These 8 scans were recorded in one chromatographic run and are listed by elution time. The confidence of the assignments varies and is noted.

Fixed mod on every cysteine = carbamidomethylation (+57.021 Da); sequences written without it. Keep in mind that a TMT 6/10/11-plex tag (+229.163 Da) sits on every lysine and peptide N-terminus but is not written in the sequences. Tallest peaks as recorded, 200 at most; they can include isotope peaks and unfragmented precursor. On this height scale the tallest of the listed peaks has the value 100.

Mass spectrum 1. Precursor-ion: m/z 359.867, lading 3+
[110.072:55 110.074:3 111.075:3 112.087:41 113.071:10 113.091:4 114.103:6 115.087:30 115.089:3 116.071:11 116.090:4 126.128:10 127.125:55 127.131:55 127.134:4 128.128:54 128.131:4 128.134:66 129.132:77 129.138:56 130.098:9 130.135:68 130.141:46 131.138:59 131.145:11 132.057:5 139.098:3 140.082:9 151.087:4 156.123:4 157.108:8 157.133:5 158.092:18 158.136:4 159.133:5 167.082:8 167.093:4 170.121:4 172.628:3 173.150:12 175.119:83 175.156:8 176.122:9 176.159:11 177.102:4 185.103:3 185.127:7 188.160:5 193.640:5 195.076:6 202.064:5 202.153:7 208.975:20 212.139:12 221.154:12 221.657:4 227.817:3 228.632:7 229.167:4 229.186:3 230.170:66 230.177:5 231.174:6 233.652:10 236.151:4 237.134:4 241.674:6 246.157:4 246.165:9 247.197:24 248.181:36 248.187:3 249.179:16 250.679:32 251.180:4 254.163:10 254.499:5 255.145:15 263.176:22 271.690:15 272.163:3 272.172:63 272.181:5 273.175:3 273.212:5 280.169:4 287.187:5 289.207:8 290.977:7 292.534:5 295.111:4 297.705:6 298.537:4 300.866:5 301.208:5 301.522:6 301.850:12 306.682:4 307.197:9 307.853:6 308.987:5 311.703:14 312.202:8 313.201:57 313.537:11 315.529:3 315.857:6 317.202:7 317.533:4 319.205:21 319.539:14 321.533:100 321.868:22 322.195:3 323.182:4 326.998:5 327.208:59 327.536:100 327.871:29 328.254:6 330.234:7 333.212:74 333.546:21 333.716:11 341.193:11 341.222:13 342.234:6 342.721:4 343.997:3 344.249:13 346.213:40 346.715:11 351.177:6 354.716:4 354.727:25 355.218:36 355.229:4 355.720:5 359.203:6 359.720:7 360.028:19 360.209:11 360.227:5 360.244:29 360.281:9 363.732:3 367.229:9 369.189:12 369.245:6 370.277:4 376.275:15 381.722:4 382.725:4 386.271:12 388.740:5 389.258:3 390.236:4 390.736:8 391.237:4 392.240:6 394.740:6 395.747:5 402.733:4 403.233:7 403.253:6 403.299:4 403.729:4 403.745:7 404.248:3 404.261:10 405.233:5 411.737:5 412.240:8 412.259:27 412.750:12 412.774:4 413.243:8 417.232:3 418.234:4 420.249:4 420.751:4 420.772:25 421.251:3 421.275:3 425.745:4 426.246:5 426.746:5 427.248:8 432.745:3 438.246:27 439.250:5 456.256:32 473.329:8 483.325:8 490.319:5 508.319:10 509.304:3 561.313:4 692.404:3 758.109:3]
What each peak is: none made
First choice: unidentified

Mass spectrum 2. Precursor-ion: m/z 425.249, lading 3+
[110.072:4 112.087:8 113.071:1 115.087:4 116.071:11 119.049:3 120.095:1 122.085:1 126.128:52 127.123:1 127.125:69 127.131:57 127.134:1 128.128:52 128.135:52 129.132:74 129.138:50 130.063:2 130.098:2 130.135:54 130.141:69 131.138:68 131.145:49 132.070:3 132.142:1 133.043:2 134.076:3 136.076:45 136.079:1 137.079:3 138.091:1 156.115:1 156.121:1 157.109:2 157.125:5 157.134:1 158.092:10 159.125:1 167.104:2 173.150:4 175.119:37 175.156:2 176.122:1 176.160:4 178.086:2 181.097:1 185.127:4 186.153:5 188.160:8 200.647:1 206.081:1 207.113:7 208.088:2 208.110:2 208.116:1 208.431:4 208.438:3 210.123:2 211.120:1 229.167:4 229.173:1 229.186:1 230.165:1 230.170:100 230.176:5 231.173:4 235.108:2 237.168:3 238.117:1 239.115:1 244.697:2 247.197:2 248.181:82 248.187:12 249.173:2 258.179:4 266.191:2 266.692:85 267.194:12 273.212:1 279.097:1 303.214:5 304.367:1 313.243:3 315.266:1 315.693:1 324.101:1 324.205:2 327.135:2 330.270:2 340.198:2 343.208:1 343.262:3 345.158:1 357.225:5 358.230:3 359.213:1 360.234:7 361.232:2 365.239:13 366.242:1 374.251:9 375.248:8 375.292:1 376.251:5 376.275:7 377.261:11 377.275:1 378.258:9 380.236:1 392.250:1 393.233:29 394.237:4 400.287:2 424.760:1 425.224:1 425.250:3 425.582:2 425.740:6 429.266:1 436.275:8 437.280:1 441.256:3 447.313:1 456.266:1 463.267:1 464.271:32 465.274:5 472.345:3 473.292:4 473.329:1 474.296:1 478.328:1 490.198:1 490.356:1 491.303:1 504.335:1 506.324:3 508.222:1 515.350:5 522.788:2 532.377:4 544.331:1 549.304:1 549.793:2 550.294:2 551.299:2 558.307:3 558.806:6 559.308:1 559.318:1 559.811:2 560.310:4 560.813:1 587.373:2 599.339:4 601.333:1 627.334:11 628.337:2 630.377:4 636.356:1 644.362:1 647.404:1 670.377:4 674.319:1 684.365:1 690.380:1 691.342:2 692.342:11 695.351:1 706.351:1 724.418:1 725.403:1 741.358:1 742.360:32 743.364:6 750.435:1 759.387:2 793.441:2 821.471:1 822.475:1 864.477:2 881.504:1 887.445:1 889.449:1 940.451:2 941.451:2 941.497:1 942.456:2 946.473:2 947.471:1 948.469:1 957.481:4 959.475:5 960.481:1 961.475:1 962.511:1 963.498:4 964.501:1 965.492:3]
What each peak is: none made
First choice: not identified

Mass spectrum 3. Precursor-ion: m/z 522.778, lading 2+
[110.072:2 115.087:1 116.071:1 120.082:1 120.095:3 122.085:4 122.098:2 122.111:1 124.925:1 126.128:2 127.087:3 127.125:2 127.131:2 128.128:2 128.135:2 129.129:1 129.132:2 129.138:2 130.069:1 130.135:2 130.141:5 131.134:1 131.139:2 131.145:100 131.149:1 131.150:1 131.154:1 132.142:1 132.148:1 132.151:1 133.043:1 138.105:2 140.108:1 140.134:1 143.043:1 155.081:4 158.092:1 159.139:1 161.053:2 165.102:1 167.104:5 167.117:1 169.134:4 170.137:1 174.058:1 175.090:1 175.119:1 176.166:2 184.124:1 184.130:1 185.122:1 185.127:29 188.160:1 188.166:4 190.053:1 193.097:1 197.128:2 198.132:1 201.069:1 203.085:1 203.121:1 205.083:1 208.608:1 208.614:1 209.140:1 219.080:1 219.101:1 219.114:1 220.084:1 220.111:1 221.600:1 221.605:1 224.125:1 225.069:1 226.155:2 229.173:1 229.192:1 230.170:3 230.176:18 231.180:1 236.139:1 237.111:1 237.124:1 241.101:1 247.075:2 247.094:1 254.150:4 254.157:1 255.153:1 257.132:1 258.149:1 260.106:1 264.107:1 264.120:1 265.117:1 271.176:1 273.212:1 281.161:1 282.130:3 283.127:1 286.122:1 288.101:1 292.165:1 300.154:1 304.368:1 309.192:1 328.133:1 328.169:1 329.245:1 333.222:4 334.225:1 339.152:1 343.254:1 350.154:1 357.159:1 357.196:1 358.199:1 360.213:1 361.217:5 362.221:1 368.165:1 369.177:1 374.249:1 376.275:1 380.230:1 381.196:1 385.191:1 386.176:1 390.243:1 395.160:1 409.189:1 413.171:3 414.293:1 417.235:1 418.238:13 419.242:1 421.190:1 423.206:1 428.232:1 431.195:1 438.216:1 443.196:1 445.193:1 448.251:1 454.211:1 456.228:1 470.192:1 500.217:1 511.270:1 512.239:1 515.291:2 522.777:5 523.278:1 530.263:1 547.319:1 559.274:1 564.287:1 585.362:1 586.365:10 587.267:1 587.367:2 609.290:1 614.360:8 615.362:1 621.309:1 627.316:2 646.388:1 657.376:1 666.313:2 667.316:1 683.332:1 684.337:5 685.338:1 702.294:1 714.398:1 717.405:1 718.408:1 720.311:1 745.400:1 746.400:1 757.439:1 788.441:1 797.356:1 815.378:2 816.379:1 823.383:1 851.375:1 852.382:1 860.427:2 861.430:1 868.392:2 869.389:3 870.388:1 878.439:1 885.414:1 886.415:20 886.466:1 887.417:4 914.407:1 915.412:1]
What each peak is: none made
First choice: no confident match

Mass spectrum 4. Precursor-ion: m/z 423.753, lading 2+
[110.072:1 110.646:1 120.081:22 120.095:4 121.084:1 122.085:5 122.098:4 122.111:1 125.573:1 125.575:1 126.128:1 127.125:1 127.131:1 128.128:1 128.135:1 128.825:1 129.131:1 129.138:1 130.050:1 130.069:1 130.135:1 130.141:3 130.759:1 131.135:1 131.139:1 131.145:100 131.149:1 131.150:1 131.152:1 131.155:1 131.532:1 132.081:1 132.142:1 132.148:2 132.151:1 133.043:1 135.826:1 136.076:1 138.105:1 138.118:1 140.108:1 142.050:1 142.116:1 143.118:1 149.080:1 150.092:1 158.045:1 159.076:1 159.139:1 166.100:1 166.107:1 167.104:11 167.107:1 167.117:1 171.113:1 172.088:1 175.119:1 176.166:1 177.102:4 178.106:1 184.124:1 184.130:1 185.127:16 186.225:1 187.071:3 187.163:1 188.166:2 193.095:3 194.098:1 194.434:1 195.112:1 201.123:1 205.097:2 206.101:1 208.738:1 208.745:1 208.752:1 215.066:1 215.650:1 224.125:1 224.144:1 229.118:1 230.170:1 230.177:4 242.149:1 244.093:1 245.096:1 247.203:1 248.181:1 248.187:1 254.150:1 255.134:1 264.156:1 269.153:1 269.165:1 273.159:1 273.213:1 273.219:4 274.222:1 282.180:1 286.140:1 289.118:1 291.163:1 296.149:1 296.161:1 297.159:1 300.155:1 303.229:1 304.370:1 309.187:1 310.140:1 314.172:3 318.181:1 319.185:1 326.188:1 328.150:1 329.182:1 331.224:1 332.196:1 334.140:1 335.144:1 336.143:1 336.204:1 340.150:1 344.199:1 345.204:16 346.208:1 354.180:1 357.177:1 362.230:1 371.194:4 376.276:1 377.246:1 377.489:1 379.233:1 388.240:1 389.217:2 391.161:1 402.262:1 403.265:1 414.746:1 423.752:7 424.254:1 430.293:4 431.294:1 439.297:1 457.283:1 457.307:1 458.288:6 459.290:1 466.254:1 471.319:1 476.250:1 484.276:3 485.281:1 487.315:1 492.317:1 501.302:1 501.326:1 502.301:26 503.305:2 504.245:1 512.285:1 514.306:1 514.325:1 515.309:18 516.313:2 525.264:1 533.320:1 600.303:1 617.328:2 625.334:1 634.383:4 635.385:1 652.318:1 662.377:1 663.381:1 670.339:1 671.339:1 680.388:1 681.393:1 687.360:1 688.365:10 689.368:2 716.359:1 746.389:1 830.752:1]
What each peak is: none made
First choice: no confident match

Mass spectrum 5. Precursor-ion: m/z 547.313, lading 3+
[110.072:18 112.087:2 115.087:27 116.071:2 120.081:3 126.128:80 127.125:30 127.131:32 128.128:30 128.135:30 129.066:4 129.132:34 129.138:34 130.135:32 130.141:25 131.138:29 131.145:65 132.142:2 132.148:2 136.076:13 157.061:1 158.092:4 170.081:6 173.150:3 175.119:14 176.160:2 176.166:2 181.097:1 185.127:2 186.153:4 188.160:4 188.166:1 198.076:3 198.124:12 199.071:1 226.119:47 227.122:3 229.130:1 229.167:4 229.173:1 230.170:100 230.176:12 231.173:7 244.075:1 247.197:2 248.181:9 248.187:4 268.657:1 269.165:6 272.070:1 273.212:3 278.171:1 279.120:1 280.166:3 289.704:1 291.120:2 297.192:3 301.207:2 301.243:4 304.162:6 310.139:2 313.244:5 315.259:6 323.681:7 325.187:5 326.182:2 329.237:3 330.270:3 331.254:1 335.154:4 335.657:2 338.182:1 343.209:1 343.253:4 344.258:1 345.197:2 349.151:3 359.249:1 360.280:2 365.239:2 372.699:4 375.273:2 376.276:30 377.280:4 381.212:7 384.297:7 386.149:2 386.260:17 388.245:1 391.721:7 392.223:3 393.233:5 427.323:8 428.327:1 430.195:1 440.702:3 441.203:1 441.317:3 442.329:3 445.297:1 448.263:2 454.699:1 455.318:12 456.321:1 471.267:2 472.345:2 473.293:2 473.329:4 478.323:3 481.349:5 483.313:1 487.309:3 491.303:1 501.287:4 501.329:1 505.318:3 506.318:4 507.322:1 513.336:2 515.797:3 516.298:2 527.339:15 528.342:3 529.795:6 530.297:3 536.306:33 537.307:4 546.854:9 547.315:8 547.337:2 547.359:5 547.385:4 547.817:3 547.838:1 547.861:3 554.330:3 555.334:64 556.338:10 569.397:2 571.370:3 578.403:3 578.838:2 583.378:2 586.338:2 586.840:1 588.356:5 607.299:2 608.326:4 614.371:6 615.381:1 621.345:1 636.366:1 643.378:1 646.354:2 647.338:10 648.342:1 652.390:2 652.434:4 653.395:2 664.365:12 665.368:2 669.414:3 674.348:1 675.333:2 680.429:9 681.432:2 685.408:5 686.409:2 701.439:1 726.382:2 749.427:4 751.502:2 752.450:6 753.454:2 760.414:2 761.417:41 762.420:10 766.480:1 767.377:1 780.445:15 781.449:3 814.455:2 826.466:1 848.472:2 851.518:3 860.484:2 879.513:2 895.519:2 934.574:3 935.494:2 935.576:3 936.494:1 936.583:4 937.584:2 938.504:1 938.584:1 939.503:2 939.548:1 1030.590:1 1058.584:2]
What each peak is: none made
First choice: unidentified

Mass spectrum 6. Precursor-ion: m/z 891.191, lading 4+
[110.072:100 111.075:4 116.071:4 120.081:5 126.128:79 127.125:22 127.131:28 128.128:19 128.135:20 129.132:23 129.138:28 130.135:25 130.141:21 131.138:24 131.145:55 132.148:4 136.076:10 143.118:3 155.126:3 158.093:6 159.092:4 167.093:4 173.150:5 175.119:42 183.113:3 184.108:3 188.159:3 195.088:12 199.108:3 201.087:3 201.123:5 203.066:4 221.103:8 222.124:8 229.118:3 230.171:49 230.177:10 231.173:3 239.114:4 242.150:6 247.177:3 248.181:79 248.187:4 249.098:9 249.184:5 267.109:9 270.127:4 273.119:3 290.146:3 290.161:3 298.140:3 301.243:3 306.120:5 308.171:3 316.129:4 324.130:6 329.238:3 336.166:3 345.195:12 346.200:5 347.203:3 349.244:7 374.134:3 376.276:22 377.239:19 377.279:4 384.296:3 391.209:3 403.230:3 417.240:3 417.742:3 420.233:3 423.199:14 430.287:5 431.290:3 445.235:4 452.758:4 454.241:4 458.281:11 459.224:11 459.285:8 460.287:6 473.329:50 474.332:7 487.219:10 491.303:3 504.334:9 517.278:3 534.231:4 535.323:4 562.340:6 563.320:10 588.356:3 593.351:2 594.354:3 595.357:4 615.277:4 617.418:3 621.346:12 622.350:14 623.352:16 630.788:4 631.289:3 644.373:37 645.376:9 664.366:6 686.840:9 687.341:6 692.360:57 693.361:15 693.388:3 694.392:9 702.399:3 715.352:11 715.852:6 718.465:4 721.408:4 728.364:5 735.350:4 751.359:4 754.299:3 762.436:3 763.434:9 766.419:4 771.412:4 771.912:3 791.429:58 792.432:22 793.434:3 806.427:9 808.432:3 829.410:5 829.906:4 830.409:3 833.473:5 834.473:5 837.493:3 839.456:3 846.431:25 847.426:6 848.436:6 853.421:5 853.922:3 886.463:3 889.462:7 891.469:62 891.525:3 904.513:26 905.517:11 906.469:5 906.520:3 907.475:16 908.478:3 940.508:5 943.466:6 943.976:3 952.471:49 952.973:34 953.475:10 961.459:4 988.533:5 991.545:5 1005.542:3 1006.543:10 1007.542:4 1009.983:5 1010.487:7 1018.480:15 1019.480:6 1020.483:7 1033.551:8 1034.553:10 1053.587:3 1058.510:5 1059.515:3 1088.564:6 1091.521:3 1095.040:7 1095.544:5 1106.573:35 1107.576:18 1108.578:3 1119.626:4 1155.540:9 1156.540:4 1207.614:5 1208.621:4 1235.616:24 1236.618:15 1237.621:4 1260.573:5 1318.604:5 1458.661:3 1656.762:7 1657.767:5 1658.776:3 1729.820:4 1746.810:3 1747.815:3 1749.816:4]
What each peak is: none made
First choice: not identified

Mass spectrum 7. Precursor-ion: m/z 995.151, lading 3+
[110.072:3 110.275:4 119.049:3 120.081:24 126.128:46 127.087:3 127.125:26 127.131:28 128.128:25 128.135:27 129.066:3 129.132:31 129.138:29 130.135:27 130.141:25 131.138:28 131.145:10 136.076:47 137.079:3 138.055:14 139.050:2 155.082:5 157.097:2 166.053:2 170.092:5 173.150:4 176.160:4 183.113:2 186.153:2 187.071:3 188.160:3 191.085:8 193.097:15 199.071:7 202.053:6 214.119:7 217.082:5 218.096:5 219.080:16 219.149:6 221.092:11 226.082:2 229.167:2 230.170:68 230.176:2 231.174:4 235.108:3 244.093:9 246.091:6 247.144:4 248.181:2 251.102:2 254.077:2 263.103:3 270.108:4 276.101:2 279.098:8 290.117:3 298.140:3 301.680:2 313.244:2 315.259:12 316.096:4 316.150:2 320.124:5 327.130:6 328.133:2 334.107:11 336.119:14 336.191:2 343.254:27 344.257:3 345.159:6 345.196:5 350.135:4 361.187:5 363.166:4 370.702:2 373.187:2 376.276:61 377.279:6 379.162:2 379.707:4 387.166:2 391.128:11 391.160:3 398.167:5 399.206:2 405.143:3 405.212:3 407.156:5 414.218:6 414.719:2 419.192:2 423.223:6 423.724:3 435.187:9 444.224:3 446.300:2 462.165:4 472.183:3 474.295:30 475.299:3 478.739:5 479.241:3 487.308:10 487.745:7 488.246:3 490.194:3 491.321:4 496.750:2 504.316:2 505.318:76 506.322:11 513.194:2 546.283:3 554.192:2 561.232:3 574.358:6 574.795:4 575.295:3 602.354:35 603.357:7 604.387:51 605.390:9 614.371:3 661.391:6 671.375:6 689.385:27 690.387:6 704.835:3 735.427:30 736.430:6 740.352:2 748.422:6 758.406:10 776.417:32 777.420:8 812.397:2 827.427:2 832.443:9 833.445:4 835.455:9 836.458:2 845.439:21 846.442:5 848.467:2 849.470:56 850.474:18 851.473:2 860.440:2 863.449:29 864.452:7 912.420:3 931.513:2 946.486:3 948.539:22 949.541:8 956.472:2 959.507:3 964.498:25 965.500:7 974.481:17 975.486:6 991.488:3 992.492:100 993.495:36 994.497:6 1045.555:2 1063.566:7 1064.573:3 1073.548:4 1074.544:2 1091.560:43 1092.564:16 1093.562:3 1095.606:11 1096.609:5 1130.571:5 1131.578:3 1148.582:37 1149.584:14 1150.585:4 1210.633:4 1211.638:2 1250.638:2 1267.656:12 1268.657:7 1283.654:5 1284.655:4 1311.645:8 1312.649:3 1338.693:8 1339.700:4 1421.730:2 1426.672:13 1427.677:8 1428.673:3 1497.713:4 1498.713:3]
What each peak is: none made
First choice: unknown
Some peaks fit a peptide that may have been co-isolated: IMQSSSEVGYDAM(+15.99)AGDFVNMVEK (3+, m/z 994.82): 376.28 -> y1, 474.30 -> b2, 505.32 -> y2, 602.35 -> b3, 604.39 -> y3, 689.39 -> b4, 735.43 -> y4, 776.42 -> b5, 849.47 -> y5, 863.45 -> b6, 948.54 -> y6, 992.49 -> b7, 1091.56 -> b8, 1095.61 -> y7, 1148.58 -> b9, 1210.63 -> y8, 1267.66 -> y9, 1311.65 -> b10, 1338.69 -> y10, 1426.67 -> b11, 1497.71 -> b12

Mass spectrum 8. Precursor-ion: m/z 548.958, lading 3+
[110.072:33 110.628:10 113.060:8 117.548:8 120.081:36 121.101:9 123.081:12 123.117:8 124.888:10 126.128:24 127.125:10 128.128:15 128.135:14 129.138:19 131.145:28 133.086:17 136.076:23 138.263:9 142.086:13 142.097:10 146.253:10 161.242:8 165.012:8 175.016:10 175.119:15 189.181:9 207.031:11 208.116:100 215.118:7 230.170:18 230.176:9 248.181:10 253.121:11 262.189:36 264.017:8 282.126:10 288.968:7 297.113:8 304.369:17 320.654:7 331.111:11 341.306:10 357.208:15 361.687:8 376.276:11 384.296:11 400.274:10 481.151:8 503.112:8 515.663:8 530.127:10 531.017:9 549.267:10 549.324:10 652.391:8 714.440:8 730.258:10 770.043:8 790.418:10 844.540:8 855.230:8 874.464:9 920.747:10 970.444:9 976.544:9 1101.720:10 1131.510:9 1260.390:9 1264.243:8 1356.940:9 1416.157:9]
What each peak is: none made
First choice: no reliable match

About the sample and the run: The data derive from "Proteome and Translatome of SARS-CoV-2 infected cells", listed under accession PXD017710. Biological source: Homo sapiens. Experimental condition: run type: fraction series; material: cells; fraction: 4. The sample was digested using trypsin. Acquisition details: instrument Q Exactive HF, fragmentation HCD.